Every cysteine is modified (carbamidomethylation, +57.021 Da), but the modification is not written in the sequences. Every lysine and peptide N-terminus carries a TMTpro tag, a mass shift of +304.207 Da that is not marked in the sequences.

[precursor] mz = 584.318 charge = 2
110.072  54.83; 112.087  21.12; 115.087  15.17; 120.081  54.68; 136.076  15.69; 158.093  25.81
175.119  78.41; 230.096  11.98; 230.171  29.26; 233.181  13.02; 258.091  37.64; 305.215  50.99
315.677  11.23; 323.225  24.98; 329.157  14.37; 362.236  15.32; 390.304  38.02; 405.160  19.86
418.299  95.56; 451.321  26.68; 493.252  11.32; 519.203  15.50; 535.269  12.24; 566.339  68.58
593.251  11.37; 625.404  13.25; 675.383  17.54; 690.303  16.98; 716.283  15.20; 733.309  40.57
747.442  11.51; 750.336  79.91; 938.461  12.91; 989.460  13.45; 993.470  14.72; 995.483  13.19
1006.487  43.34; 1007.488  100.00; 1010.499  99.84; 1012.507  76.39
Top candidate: LPCFNGR, probability 0.75
Peak annotations: 112.087 [immonium R-NH3]; 120.081 [immonium F]; 158.093 [y1-NH3]; 175.119 [y1]; 305.215 [whole tag]; 329.157 [y3-NH3]; 390.304 [a1]; 405.160 [PCF internal]; 418.299 [b1]; 493.252 [y4]; 519.203 [PCFN internal]; 675.383 [b3]; 733.309 [y6-NH3]; 750.336 [y6]

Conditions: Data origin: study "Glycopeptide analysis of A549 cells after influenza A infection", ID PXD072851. Sample conditions: organism: Homo sapiens; influenza A virus; strain: A549; material: cells; fraction: F13. Peptides were generated by digestion with trypsin. Precursor fragmentation: HCD.